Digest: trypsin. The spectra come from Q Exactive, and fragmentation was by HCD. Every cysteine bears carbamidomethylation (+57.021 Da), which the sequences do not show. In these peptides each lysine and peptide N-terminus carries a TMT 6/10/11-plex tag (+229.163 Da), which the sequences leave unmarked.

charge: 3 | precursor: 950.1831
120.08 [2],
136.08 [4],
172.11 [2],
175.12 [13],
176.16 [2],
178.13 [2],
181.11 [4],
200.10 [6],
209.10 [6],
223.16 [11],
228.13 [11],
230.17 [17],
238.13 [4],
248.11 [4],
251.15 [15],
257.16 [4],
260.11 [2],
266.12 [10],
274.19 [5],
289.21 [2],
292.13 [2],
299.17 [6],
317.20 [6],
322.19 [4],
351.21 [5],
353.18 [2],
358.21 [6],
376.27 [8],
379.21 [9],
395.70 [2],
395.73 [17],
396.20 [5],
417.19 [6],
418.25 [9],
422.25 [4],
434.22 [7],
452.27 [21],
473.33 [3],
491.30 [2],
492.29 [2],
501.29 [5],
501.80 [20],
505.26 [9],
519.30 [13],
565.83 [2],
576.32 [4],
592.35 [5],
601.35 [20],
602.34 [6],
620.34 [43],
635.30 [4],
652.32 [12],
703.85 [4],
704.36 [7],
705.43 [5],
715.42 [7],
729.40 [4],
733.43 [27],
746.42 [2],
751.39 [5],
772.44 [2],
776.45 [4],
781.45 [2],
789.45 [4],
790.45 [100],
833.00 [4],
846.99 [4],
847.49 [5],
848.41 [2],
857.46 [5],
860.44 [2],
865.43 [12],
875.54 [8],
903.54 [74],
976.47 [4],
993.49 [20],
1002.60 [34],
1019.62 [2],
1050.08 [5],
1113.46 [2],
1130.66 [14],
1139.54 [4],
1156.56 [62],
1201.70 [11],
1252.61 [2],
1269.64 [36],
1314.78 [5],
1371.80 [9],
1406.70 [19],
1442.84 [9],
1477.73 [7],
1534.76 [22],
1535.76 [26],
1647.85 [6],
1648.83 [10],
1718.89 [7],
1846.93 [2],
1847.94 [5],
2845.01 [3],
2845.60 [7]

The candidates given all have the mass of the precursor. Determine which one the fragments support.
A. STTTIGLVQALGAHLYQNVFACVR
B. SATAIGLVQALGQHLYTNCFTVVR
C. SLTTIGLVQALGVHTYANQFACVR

A
b and y ions matched to peaks: 31 for A, 3 for B and 6 for C.

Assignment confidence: very high
Peaks accounted for: 120.08 = Imm-F | 136.08 = Imm-Y | 172.11 = internal-QA-CO | 175.12 = y1 | 181.11 = internal-AH-CO | 200.10 = internal-QA | 209.10 = internal-AH | 223.16 = internal-HL-CO | 228.13 = internal-VQ | 230.17 = tag ion | 251.15 = internal-HL | 257.16 = y2-NH3 | 260.11 = internal-CV | 266.12 = internal-GAH | 274.19 = y2 | 289.21 = a1 | 292.13 = internal-YQ | 299.17 = internal-VQA | 317.20 = b1 | 322.19 = internal-AHL | 379.21 = internal-LGAH | 417.19 = y3-NH3 | 418.25 = b2 | 434.22 = y3 | 491.30 = a3 | 501.29 = b3-H2O | 505.26 = y4 | 519.30 = b3 | 592.35 = a4 | 602.34 = b4-H2O | 620.34 = b4 | 635.30 = y5-NH3 | 652.32 = y5 | 703.85 = y11++ | 704.36 = y11++ M+1 | 705.43 = a5 | 715.42 = b5-H2O | 733.43 = b5 | 751.39 = y6 | 772.44 = b6-H2O | 781.45 = b14-H2O++ | 790.45 = b6 | 846.99 = b15++ | 847.49 = b15++ M+1 | 848.41 = y7-NH3 | 865.43 = y7 | 875.54 = a7 | 903.54 = b7 | 976.47 = y8-NH3 | 993.49 = y8 | 1002.60 = b8 | 1130.66 = b9 | 1139.54 = y9-NH3 | 1156.56 = y9 | 1201.70 = b10 | 1252.61 = y10-NH3 | 1269.64 = y10 | 1314.78 = b11 | 1371.80 = b12 | 1406.70 = y11 | 1442.84 = b13 | 1477.73 = y12 | 1534.76 = y13 | 1535.76 = y13 M+1 | 1647.85 = y14 | 1718.89 = y15 | 1846.93 = y16